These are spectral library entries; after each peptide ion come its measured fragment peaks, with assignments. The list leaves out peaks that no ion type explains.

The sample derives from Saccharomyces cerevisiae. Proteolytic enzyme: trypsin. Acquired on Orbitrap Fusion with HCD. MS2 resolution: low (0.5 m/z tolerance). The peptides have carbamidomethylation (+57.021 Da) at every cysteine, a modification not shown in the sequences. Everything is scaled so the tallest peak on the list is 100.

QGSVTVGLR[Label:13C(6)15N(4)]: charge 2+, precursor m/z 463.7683
BEGIN PEAKS
167.04  8 y1-18
168.02  9 b2-18 or y1-17
185.08  12 y1
186.08  18 b2
337.14  10 y3-18
355.16  39 y3
356.17  6 y3+i
454.59  100 parent-18^2
555.30  65 y5
556.32  16 y5+i
654.42  13 y6
741.41  18 y7
742.35  8 b8
798.39  10 y8
END PEAKS
Conf.: confident

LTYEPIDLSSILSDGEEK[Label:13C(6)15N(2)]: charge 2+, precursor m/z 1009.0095
BEGIN PEAKS
136.07  100 imm(Y)
154.99  9 y1
187.10  24 a2
197.09  17 b2-18
215.06  39 b2
284.17  26 y2
360.11  80 b3-18
361.15  24 b3-18+i
378.14  26 b3
470.22  35 y4
479.23  27 a4
489.27  11 b4-18
507.13  34 b4
585.12  15 y5
604.21  9 b5
672.20  44 y6
673.21  23 y6+i
755.71  38 y14^2
785.36  43 y7
786.34  19 y7+i
898.38  13 y8
985.48  24 y9
1072.45  47 y10
1073.49  26 y10+i
1510.70  14 y14
1511.69  13 y14+i
END PEAKS
Conf.: confident

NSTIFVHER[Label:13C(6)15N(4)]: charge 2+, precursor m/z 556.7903
BEGIN PEAKS
120.10  14 imm(F)
174.05  27 a2
185.13  32 y1
202.07  45 b2
285.07  51 b3-18
303.11  10 b3
314.15  11 y2
349.39  18 y5^2
398.13  11 b4-18
399.19  12 b4-17
451.22  39 y3
452.27  13 y3+i
456.43  19 y7^2
499.91  21 y8^2
548.07  28 parent-18^2
550.26  34 y4
697.37  100 y5
810.38  37 y6
911.49  30 y7
END PEAKS
Conf.: confident

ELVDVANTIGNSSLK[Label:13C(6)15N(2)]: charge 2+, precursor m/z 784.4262
BEGIN PEAKS
137.15  100 y1-18
155.08  28 y1
215.08  100 a2
225.09  19 b2-18
243.07  70 b2
439.10  28 b4-18
457.20  33 b4
528.39  17 a5
556.26  19 b5 or y5
613.28  41 y6
726.40  30 y7
827.41  26 y8
924.45  21 y9-17
941.47  46 y9
942.43  19 y9+i
1012.47  71 y10
1013.54  40 y10+i
END PEAKS
Conf.: confident